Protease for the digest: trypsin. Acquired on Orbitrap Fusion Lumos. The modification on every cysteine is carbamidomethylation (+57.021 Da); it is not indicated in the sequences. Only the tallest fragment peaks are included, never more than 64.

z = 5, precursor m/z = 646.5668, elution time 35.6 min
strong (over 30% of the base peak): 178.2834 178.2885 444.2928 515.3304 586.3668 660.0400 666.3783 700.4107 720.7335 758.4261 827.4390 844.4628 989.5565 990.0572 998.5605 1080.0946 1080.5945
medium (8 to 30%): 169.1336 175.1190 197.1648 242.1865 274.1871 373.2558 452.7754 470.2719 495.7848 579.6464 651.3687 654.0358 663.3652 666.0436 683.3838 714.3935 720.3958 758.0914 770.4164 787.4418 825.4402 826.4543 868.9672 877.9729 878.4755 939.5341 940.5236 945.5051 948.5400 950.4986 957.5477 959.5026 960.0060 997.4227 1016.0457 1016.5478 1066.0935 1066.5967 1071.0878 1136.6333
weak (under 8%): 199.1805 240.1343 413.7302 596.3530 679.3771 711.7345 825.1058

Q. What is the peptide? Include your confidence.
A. KIPAHMIIIASHRPDITTYLLGSNAAAVVR - 0.99

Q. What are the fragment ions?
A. y1 +R (175.1190); y2 +V (274.1871); y3 +V (373.2558); y4 +A (444.2928); y5 +A (515.3304); y6 +A (586.3668); y7 +N (700.4107); y8 +S (787.4418); y9 +G (844.4628); y10 +L (957.5477); y20³⁺ (714.3935); y26³⁺ (940.5236); b2 +KI (242.1865); b8²⁺ (452.7754); b18²⁺ (998.5605); b18³⁺ (666.0436); b19²⁺ +Y (1080.0946); b19³⁺ (720.3958); b20²⁺ +L (1136.6333); b20³⁺ (758.0914); y7-NH3 (683.3838); y8-NH3 (770.4164); y9-H2O (826.4543); y9-NH3 (827.4390); y9-H2O²⁺ (413.7302); y10-H2O (939.5341); y10-H2O²⁺ (470.2719); b18-H2O²⁺ (989.5565); b18-NH3²⁺ (990.0572); int. PAHMII (663.3652); b18³⁺ 13C (666.3783); b19³⁺ 13C (720.7335); b20³⁺ 13C (758.4261); b19²⁺ 13C (1080.5945)